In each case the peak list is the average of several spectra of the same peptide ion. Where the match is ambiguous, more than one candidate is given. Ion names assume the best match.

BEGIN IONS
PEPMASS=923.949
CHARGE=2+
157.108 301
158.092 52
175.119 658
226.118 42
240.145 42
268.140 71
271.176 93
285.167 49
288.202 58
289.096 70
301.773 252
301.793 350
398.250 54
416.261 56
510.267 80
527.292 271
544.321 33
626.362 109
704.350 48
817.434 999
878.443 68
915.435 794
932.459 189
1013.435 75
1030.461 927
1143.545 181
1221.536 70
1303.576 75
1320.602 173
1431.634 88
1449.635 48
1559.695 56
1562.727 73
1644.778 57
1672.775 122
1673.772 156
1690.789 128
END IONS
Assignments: y1 +R at 175.119; y2 +I at 288.202; y3 +Q at 416.261; y4 +Q at 544.321; y5 +C[Carbamidomethyl] at 704.350; y6 +I at 817.434; y7 +D at 932.459; y9 +C[Carbamidomethyl]E at 1221.536; y10 +V at 1320.602; y11 +E at 1449.635; y12 +L at 1562.727; y13 +Q at 1690.789; b2 +RQ at 285.167; b3 +L at 398.250; b4 +E at 527.292; b5 +V at 626.362; b7 +C[Carbamidomethyl]E at 915.435; b8 +D at 1030.461; b9 +I at 1143.545; b10 +C[Carbamidomethyl] at 1303.576; b11 +Q at 1431.634; b12 +Q at 1559.695; b13 +I at 1672.775; y1-H2O at 157.108; y1-NH3 at 158.092; y2-NH3 at 271.176; y13-NH3 at 1673.772; b2-NH3 at 268.140; b4-NH3 at 510.267; b8-NH3 at 1013.435; a13 at 1644.778; int C[Carbamidomethyl]Q at 289.096
Match: RQLEVC[Carbamidomethyl]EDIC[Carbamidomethyl]QQIR
Conf.: 0.99
Theoretical neutral mass: 1845.8826 Da; Explained intensity: 89%; Bonds covered: 12 of 13; Stretches of unproven order: C6-E7

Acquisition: Taxonomy: Escherichia coli. The experiment used HCD for fragmentation.